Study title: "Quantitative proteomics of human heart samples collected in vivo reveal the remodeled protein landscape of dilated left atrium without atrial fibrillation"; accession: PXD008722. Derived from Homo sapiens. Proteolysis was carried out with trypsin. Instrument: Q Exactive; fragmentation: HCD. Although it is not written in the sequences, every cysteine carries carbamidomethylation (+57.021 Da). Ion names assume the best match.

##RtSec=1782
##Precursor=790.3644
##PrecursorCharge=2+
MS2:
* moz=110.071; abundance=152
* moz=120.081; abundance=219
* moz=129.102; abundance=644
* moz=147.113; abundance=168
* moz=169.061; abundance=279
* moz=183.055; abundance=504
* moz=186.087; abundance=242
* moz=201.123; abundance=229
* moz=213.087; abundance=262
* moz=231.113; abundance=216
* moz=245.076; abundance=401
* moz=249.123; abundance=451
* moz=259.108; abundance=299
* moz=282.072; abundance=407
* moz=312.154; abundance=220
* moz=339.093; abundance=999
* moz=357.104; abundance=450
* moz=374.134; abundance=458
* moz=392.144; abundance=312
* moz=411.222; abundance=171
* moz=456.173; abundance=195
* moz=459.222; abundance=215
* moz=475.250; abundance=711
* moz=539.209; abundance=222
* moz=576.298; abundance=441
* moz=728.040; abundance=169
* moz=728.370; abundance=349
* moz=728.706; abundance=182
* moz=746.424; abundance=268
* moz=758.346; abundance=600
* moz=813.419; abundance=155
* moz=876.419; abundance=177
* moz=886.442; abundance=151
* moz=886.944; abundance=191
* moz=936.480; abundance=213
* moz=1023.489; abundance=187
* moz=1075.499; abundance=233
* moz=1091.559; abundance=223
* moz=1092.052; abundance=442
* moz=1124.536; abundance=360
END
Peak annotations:
- y9, 1075.499
- b3 +EFD, 392.144
- y2-18, 245.076
- b2-18, 259.108
- b3-18, 374.134
- a2, 249.123
- immonium F, 120.081
Top candidate: EFDINQQNSKIED (prob. 0.60)
Neutral mass: 1578.714 Da